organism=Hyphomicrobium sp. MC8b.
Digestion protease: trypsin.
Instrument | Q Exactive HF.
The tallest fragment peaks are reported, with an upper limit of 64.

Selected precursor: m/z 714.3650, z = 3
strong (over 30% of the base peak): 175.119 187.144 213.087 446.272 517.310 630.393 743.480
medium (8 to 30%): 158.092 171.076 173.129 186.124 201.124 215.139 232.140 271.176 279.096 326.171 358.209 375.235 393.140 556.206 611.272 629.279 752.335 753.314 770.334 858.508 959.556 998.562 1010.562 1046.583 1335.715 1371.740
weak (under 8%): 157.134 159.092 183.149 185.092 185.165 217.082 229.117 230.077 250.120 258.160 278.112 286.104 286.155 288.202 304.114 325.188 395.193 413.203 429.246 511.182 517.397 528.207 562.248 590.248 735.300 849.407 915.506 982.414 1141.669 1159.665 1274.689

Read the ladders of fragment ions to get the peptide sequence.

The precursor, m/z 714.3650 with charge state 3+, has neutral mass 2140.073 Da.

y series, C-terminal end first, starting from the mass of water plus a proton (19.018):
y1 175.119: +156.101 = R
y2 288.202: +113.083 = L/I
y3 375.235: +87.033 = S
y4 446.272: +71.037 = A
y5 517.310: +71.038 = A
y6 630.393: +113.083 = L/I
y7 743.480: +113.087 = L/I
y8 858.508: +115.028 = D
y9 959.556: +101.048 = T
y10 1046.583: +87.027 = S
y11 1159.665: +113.082 = L/I
y12 1274.689: +115.024 = D
y13 1371.740: +97.051 = P
Step from the final y ion to the whole peptide (MH+): 769.34 = an unread stretch

b series | from N-terminus | start H+ (1.007):
b2 215.139: +214.132 = a gap consistent with L/I + T
b? 770.334: +555.195 = an unread stretch
b? 982.414: +212.080 = a gap consistent with D + P

Partial sequence: (214.132 Da)(555.195 Da)PDLSTDLLAASLR. Mass does not tell L from I, so L stands for either.

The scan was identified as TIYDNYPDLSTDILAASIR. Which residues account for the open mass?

214.132 Da is TI, whose residues add up to 214.132.
555.195 Da is YDNY, whose residues add up to 555.197.
Total: 2140.069 Da calculated, 2140.073 Da from the precursor.

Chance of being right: 99%
Fragment ions:
* 158.092 = y1-NH3
* 173.129 = internal-LS-CO
* 175.119 = y1
* 185.092 = internal-PD-CO
* 187.144 = a2
* 201.124 = internal-LS
* 213.087 = internal-PD
* 215.139 = b2
* 217.082 = internal-TD
* 229.117 = internal-DL
* 230.077 = internal-DN
* 250.120 = internal-NY-CO
* 271.176 = y2-NH3
* 278.112 = internal-NY
* 279.096 = internal-YD
* 286.104 = internal-STD-H2O
* 288.202 = y2
* 304.114 = internal-STD
* 326.171 = internal-PDL
* 358.209 = y3-NH3
* 375.235 = y3
* 393.140 = internal-YDN
* 413.203 = internal-PDLS
* 429.246 = y4-NH3
* 446.272 = y4
* 517.310 = y5
* 556.206 = internal-YDNY
* 590.248 = b5-NH3
* 629.279 = internal-PDLSTD
* 630.393 = y6
* 743.480 = y7
* 753.314 = b6-NH3
* 770.334 = b6
* 858.508 = y8
* 959.556 = y9
* 982.414 = b8
* 1046.583 = y10
* 1141.669 = y11-H2O
* 1159.665 = y11
* 1274.689 = y12
* 1371.740 = y13